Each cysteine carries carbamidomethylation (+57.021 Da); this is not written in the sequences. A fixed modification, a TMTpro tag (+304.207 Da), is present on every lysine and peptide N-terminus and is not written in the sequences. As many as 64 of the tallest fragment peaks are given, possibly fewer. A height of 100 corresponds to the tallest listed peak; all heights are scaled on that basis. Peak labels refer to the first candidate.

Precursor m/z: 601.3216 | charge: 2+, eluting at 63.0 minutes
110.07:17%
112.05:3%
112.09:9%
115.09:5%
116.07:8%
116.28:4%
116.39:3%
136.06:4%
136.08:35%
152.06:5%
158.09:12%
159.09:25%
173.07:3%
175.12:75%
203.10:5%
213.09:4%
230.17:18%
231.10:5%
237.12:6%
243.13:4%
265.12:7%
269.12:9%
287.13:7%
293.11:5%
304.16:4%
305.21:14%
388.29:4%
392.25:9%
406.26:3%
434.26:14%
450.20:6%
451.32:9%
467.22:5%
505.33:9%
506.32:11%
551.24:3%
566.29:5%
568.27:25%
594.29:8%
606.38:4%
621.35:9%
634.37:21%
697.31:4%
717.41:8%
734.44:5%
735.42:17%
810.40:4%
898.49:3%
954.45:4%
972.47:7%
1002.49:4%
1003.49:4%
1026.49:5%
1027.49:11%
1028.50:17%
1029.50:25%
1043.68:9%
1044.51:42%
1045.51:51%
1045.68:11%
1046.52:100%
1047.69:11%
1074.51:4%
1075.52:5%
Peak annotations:
  175.12 y1
  304.16 y2
  467.22 y3
  568.27 y4
  697.31 y5
  810.40 y6
  392.25 b1
  505.33 b2
  634.37 b3
  735.42 b4
  898.49 b5
  158.09 y1-17
  287.13 y2-17
  450.20 y3-17
  551.24 y4-17
  717.41 b4-18
  606.38 a3
  112.09 R-17 immonium
  136.08 Y immonium
  305.21 intact tag
Matches:
#1 SLETYER (prob. 0.99)
Modifications: only the fixed ones | Chemical formula: C46[13C]7H85N11[15N]2O18 | Share of listed intensity explained: 35% | Protein: Vacuolar protein sorting-associated protein 72 homolog (VPS72, Q15906) | Position in protein: 186-192 | Species: Homo sapiens | Order not fixed by the main ion series: none

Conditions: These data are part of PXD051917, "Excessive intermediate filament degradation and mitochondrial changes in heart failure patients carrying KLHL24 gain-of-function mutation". organism=Homo sapiens. Cleavage enzyme: trypsin. Fragmentation: HCD; instrument: Orbitrap Exploris 480.